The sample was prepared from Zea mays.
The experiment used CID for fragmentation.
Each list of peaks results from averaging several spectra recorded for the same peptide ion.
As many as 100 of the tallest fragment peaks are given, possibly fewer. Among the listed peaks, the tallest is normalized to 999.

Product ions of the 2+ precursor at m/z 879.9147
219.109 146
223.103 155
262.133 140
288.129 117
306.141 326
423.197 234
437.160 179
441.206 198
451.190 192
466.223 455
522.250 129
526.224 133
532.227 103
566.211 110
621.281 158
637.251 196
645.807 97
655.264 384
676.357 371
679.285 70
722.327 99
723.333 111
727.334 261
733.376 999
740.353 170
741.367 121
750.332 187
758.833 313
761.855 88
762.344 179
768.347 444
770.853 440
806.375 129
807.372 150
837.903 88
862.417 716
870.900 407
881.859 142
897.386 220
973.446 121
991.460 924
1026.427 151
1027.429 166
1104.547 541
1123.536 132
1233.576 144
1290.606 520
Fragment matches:
b2: 219.11
y2: 262.13
b3-H2O: 288.13
b3: 306.14
y8-NH3^2: 423.20
internal SYGE: 437.16
b4-H2O: 451.19
y4: 466.22
b5: 526.22
b6-H2O: 637.25
y12^2: 645.81
b6: 655.26
y6: 676.36
y13^2: 727.33
y7: 733.38
a7: 740.35
a7 M+1: 741.37
b7-H2O: 750.33
y14-H2O^2: 761.86
y14-NH3^2: 762.34
b7: 768.35
y14^2: 770.85
y15^2: 806.38
y8: 862.42
parent-H2O^2: 870.90
b8: 897.39
y9-H2O: 973.45
y9: 991.46
b9: 1026.43
b9 M+1: 1027.43
y10: 1104.55
y11: 1233.58
y12: 1290.61
Possible peptides:
1) FASYGEIEEGPLGFDK - 99%
Modifications: none; Monoisotopic mass: 1757.8148 Da; Intensity explained: 83%